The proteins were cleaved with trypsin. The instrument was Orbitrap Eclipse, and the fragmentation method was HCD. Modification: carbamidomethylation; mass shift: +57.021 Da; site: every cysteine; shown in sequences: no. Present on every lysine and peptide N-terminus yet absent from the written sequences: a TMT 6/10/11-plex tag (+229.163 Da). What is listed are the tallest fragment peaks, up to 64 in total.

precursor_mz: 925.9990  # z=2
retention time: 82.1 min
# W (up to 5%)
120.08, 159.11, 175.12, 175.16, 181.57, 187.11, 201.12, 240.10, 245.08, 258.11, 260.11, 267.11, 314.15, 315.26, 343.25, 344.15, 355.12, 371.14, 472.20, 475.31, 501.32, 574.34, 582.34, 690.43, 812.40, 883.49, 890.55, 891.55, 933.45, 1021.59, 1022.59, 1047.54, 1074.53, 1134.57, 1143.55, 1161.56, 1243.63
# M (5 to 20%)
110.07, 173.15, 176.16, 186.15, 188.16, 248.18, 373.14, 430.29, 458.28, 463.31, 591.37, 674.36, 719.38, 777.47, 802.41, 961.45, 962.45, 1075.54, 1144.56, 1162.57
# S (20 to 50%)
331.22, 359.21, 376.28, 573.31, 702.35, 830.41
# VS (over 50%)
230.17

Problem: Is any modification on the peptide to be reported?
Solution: No, there is none to report.

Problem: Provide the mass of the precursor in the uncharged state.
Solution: (m/z − 1.00728) × 2 = 1849.983 Da.

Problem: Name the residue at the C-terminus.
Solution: The residue is lysine (K).

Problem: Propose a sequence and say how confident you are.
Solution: EVDEQMLSVQSK
Probability correct: 99%

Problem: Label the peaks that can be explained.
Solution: 376.28 is y1 | 463.31 is y2 | 591.37 is y3 | 690.43 is y4 | 777.47 is y5 | 890.55 is y6 | 1021.59 is y7 | 359.21 is b1 | 458.28 is b2 | 573.31 is b3 | 702.35 is b4 | 830.41 is b5 | 961.45 is b6 | 1074.53 is b7 | 1161.56 is b8 | 574.34 is y3-NH3 | 812.40 is b5-H2O | 1143.55 is b8-H2O | 331.22 is a1 | 430.29 is a2 | 674.36 is a4 | 802.41 is a5 | 933.45 is a6 | 159.11 is int(SV-CO) | 187.11 is int(SV) | 201.12 is int(LS) | 240.10 is int(EQ-H2O) | 245.08 is int(DE) | 258.11 is int(EQ) | 260.11 is int(QM) | 344.15 is int(VDE) | 355.12 is int(DEQ-H2O) | 373.14 is int(DEQ) | 472.20 is int(VDEQ) | 230.17 is tag ion | 962.45 is b6 isotope

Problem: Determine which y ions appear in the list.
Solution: y1, y2, y3, y4, y5, y6 and y7.

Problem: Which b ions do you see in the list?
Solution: b1, b2, b3, b4, b5, b6, b7 and b8.